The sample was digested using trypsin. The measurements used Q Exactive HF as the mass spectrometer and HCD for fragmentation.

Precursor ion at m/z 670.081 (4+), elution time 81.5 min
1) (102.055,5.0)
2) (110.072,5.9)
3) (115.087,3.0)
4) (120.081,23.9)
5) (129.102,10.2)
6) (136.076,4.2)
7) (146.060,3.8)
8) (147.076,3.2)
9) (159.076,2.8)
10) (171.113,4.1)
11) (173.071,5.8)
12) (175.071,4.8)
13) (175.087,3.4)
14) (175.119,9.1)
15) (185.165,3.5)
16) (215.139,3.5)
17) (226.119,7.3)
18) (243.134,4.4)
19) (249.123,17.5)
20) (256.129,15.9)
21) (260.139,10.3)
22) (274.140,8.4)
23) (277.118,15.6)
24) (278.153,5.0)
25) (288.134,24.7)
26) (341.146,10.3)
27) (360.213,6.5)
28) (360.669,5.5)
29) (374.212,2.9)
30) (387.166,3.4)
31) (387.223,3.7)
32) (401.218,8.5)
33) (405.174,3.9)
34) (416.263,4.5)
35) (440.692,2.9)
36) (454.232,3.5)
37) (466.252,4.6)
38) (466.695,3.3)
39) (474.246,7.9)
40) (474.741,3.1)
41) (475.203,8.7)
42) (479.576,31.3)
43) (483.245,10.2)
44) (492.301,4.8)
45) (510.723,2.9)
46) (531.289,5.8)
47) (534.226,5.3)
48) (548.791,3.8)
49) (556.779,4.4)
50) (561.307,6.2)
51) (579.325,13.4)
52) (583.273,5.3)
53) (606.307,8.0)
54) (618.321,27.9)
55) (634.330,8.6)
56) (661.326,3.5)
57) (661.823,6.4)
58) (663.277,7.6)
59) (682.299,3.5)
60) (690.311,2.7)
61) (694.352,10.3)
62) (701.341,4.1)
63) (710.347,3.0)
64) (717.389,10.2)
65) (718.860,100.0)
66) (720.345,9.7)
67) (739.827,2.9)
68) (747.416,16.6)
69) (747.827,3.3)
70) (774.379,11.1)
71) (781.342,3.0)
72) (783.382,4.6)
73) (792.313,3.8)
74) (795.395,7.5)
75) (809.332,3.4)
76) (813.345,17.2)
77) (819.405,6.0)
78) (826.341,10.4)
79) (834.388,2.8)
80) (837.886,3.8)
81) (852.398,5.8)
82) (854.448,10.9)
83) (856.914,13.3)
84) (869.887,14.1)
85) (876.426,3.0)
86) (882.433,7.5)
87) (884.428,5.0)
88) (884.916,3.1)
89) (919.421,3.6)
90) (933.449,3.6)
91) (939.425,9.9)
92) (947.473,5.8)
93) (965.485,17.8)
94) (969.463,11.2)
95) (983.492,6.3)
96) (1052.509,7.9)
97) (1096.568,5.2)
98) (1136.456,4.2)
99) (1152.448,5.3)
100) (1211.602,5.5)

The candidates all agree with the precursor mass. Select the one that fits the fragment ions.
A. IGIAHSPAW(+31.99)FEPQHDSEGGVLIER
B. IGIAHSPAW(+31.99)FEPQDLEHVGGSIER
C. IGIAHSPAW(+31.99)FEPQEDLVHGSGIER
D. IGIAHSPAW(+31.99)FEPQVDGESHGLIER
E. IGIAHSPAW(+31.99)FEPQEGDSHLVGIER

The answer is IGIAHSPAW(+31.99)FEPQDLEHVGGSIER, option B. The number of matched b and y ions is 15 for A, 20 for B, 18 for C, 15 for D and 15 for E.

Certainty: probable, 90%
Ions assigned:
ion	m/z
y13++	718.860
y13+++	479.576
y6	618.321
F immonium	120.081
b9	965.485
internal FE-CO	249.123
b8	747.416
internal SPA	256.129
internal FE	277.118
b6	579.325
y15++	856.914
y14-H2O++	774.379
y8	854.448
internal PQD	341.146
y7	717.389
b9++	483.245
y1	175.119
y11++	606.307
internal PAW(+31.99)FE	663.277
internal PQ	226.119
y12-NH3++	661.823
y9	983.492
H immonium	110.072
b9-H2O	947.473
y11	1211.602
internal PQDLE	583.273
y10	1096.568
E immonium	102.055
y14++	783.382
b10++	556.779
internal LE	243.134
b2	171.113
y10++	548.791
internal LE-CO	215.139
internal PQDL	454.232
y12-H2O++	661.326
internal PAW(+31.99)	387.166
y13-NH3++	710.347
b8++	374.212